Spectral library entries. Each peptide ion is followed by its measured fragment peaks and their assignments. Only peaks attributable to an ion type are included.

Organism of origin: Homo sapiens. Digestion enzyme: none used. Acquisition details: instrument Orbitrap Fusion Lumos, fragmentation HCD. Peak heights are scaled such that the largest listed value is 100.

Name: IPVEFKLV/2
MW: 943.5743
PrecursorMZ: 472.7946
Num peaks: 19
118.086 7 y1
120.081 9 imm. F
183.149 10 a2
211.144 9 b2
231.170 7 y2
326.170 8 PVE internal
348.708 10 b6-H2O++
357.713 15 b6++
359.266 6 y3
405.214 5 EFK internal
416.252 100 y7++
506.334 7 y4
518.299 9 EFKL internal
601.334 13 PVEFK internal
617.366 14 y5-H2O
635.375 19 y5
714.418 16 b6
734.445 19 y6
831.499 16 y7
ID confidence: confident

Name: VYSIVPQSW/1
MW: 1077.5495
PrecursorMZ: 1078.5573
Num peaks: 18
205.097 10 y1
235.144 13 a2
263.139 19 b2
292.129 11 y2
300.192 17 SIV internal
313.150 55 PQS internal
346.176 19 YSI-H2O internal
350.170 30 b3
364.185 7 YSI internal
402.177 18 y3-H2O
420.188 8 y3
435.260 16 a4
445.245 43 b4-H2O
463.255 16 b4
499.230 18 y4-H2O
500.215 23 y4-NH3
517.240 100 y4
616.310 11 y5
ID confidence: confident